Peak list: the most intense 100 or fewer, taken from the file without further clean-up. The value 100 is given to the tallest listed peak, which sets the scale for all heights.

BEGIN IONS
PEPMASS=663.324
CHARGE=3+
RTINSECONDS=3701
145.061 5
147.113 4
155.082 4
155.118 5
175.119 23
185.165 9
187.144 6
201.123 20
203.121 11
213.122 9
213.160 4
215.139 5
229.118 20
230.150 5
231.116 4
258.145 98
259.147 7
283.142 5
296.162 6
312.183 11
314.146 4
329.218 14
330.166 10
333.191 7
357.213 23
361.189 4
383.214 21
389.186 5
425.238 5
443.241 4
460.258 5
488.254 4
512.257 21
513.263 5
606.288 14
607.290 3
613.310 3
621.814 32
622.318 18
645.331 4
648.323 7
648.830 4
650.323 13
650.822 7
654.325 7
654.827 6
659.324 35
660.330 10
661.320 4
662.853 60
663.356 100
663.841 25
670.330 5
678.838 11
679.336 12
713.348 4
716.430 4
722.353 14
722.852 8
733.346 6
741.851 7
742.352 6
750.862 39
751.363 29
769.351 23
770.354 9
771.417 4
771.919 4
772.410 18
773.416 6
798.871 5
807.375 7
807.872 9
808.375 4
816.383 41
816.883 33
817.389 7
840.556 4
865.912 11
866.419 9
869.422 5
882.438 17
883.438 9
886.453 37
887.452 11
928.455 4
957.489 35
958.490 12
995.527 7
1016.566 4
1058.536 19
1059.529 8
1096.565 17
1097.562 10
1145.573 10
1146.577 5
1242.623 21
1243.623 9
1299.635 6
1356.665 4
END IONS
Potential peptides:
#1 SGLVMGSGGPSTANLFEAHR - almost certain
Modifications: none; Elemental formula: C84H134N26O28S; Share of listed intensity explained: 63%; Bond coverage: 17 of 19; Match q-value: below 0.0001; Protein: 3-oxoacyl-[acyl-carrier-protein] synthase 1 (Pden_1650, A1B2K3)
Ion assignments: 145.061 b2, 155.082 int(GP), 175.119 y1, 185.165 int(LV-CO), 203.121 int(VM-CO), 213.160 int(LV), 230.150 a3, 231.116 int(VM), 258.145 b3, 259.147 b3 iso1, 329.218 a4, 330.166 y5^2, 357.213 b4, 383.214 y3, 460.258 a5, 488.254 b5, 512.257 y4, 513.263 y4 iso1, 621.814 y11^2, 622.318 y11^2 iso1, 650.323 y12^2, 650.822 y12^2 iso1, 659.324 y5, 660.330 y5 iso1, 678.838 y13^2, 679.336 y13^2 iso1, 713.348 y14-H2O^2, 722.353 y14^2, 722.852 y14^2 iso1, 741.851 y15-H2O^2, 742.352 y15-H2O^2 iso1, 750.862 y15^2, 751.363 y15^2 iso1, 772.410 y6, 773.416 y6 iso1, 807.375 y16-H2O^2, 807.872 y16-NH3^2, 808.375 y16-NH3^2 iso1, 816.383 y16^2, 816.883 y16^2 iso1, 817.389 y16^2 iso2, 865.912 y17^2, 866.419 y17^2 iso1, 869.422 y7-NH3, 886.453 y7, 887.452 y7 iso1, 957.489 y8, 958.490 y8 iso1, 1058.536 y9, 1059.529 y9 iso1, 1145.573 y10, 1146.577 y10 iso1, 1242.623 y11, 1243.623 y11 iso1, 1299.635 y12, 1356.665 y13

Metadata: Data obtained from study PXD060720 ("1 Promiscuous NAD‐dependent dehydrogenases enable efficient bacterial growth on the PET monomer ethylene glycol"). The sample under study is from Paracoccus denitrificans SD1. The sample: material: cells. The protein sample was treated with trypsin for digestion. Spectra were acquired by HCD fragmentation; the instrument was Orbitrap Exploris 480.